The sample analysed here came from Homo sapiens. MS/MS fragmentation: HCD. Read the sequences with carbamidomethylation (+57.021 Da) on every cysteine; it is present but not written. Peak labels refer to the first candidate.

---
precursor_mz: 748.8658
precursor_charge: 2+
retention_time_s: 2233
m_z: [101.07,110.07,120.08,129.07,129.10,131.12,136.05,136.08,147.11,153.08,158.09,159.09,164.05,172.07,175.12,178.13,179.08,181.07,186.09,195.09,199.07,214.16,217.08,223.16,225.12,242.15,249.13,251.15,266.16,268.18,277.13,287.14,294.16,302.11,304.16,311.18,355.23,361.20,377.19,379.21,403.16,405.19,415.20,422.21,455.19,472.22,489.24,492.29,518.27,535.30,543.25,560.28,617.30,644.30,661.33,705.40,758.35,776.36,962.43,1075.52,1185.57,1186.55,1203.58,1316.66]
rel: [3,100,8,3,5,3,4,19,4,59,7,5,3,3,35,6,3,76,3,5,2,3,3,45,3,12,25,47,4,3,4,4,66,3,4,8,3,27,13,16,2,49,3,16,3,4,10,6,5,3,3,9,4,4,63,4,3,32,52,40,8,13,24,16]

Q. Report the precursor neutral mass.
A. 1495.717 Da [(m/z − 1.00728) × 2].

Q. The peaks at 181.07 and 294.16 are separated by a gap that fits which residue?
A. Measured gap 113.09 versus residue mass 113.08: a match to leucine or isoleucine (L/I).

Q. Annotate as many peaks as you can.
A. y1 +R (175.12); y2 +E (304.16); y4 +GQ (489.24); y5 +A (560.28); y6 +T (661.33); y7 +D (776.36); y8 +W (962.43); y9 +L (1075.52); y10 +Q (1203.58); y11 +L (1316.66); b1 +(carb)-H (181.07); b2 +L (294.16); b3 +Q (422.21); b4 +L (535.30); y1-NH3 (158.09); y2-NH3 (287.14); y3-NH3 (415.20); y4-NH3 (472.22); y5-NH3 (543.25); y6-NH3 (644.30); y7-H2O (758.35); y10-H2O (1185.57); y10-NH3 (1186.55); b3-NH3 (405.19); b4-NH3 (518.27); a1 (153.08); a2 (266.16); internal-AG (129.07); internal-GQ (186.09); internal-DT-H2O (199.07); internal-LQ-CO (214.16); internal-DT (217.08); internal-LQ (242.15); internal-WD (302.11); internal-LQL (355.23); internal-WDT (403.16); immonium Q (101.07); immonium H (110.07); immonium W (159.09)

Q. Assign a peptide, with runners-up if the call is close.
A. (carb)-HLQLWDTAGQER
Conf.: 99%
Lower-ranked matches: none

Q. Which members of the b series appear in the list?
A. b1, b2, b3 and b4.